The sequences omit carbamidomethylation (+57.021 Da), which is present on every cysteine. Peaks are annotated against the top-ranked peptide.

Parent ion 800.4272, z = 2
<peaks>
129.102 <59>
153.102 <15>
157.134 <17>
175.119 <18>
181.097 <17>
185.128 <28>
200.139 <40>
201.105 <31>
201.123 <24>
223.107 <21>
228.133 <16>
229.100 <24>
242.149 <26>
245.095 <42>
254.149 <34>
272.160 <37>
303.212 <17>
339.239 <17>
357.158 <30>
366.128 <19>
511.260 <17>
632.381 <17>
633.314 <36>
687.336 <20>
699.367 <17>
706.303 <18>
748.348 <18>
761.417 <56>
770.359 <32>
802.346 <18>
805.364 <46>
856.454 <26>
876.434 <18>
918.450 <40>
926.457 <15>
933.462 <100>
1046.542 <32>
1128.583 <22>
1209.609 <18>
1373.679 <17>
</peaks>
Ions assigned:
| m/z | ion |
|---|---|
| 511.260 | y5+ |
| 1128.583 | y11+ |
| 185.128 | b2+ +AL |
| 272.160 | b3+ +S |
| 699.367 | b14++ |
| 254.149 | b3-H2O+ |
| 157.134 | a2+ |
Suggested sequence: ALSLSPNHAVVHGNLA
Posterior probability: 0.60

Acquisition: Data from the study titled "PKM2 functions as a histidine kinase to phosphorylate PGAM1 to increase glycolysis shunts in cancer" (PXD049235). The sample is from Homo sapiens. The study asks how PGAM1 activity is upregulated in tumour cells and shows that PKM2 acts as a histidine kinase that phosphorylates PGAM1 at H11, which requires prior Src-mediated Y119 phosphorylation. Sample details: strain: A549; material: cells; extract: PGAM1 immunoprecipitate, in-gel digest. Protease used: trypsin. How were the spectra acquired? On Q Exactive HF, using HCD.